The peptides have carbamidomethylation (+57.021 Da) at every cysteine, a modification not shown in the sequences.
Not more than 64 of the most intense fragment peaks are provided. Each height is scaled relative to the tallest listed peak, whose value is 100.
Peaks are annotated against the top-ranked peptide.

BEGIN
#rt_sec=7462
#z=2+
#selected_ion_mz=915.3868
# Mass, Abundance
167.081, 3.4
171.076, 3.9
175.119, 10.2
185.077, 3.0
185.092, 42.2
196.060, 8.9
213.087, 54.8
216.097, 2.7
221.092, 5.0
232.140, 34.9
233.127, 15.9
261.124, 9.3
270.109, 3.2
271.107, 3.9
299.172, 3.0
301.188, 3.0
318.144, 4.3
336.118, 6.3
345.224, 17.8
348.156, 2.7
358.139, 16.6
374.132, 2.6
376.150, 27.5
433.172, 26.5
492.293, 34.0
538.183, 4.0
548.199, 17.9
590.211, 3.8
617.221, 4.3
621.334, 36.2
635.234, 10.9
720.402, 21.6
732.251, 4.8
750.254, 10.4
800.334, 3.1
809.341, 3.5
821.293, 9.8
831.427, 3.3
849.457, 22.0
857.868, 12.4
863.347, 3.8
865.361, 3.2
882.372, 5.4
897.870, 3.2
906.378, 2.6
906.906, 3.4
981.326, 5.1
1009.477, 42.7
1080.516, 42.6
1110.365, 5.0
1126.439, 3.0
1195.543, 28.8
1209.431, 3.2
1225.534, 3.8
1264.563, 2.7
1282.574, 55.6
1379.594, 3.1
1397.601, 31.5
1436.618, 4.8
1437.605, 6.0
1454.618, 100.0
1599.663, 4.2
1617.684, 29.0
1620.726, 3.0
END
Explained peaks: 175.12 is y1 | 185.09 is a2 | 213.09 is b2 | 221.09 is internal-YG | 232.14 is y2 | 233.13 is internal-PY-28 | 261.12 is internal-PY | 318.14 is internal-PYG | 336.12 is internal-YGD | 345.22 is y3 | 348.16 is a3 | 358.14 is b3-18 | 376.15 is b3 | 433.17 is b4 | 492.29 is y4 | 548.20 is b5 | 617.22 is b6-18 | 621.33 is y5 | 635.23 is b6 | 720.40 is y6 | 732.25 is b7-18 | 750.25 is b7 | 800.33 is y14-18^2 | 809.34 is y14^2 | 821.29 is b8 | 831.43 is y7-18 | 857.87 is y15^2 | 906.38 is precursor-18^2 | 981.33 is b9 | 1009.48 is y8 | 1080.52 is y9 | 1110.37 is b10 | 1195.54 is y10 | 1209.43 is b11 | 1264.56 is y11-18 | 1282.57 is y11 | 1379.59 is y12-18 | 1397.60 is y12 | 1436.62 is y13-18 | 1437.61 is y13-17 | 1454.62 is y13 | 1599.66 is y14-18 | 1617.68 is y14
Potential peptides: {"DPYGDSDACEVEFLGR": "99%"}
Modifications: only the fixed ones
Elemental formula: C77H112N20O30S
Calculated monoisotopic mass: 1828.7574 Da
Precursor error: +0.9 ppm
Bond coverage: 15 of 15
Protein's organism: Aquifex aeolicus
Precursor neutral mass: 1828.759 Da
Order not shown by the fragments: none

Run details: Source species: Aquifex aeolicus. Sample details: strain: VF5; material: cells; medium: SME mineral medium with thiosulfate under H2/CO2; time: late exponential phase; extract: total protein extract (5% SDS), S-Trap digestion. Proteins were cut into peptides with trypsin. The peptide ions were fragmented by HCD; the mass spectrometer was Q Exactive.